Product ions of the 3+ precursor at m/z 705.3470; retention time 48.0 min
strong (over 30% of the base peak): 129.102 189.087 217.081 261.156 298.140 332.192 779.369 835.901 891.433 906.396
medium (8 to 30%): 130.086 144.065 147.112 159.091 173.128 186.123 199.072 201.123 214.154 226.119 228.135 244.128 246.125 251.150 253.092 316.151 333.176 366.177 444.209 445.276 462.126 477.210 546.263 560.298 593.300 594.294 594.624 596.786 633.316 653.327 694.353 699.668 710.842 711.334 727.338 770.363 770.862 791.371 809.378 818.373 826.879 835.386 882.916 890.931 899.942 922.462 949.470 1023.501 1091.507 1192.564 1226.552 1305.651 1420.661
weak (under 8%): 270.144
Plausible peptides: {"DTVQIHDITGKDCQDIANK": "99%"}
Modifications: none
Elemental formula: C87H144N26O33S
Theoretical neutral mass: 2113.0110 Da
Mass error: +3.9 ppm
Share of listed intensity explained: 85%
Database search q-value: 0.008
Protein match: Fibrinogen gamma chain (FGG, P02679)
Protein positions: 167-185
Observed mass: 2113.019 Da
Assigned peaks:
147.112 → y1
261.156 → y2
332.192 → y3
445.276 → y4
560.298 → y5
791.371 → y7
906.396 → y8
1091.507 → y10
546.263 → y10 2+
1192.564 → y11
596.786 → y11 2+
1305.651 → y12
653.327 → y12 2+
1420.661 → y13
710.842 → y13 2+
779.369 → y14 2+
835.901 → y15 2+
899.942 → y16 2+
949.470 → y17 2+
633.316 → y17 3+
217.081 → b2
316.151 → b3
444.209 → b4
694.353 → b6
809.378 → b7
922.462 → b8
1023.501 → b9
835.386 → b15 2+
129.102 → y1-H2O
130.086 → y1-NH3
244.128 → y2-NH3
770.363 → y14-H2O 2+
770.862 → y14-NH3 2+
890.931 → y16-H2O 2+
891.433 → y16-NH3 2+
199.072 → b2-H2O
298.140 → b3-H2O
882.916 → b16-H2O 2+
189.087 → a2
699.668 → prec-NH3 3+
173.128 → int TV-CO
186.123 → int GK
201.123 → int TV
228.135 → int VQ
251.150 → int IH
253.092 → int HD
366.177 → int IHD
462.126 → int DCQD

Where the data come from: The sample was sourced from Homo sapiens. The sample: material: L-PRF conditioned medium; extract: conditioned medium, 3 kDa ultrafiltration. The protease used was trypsin. Instrument and fragmentation method: LTQ Orbitrap Elite, HCD.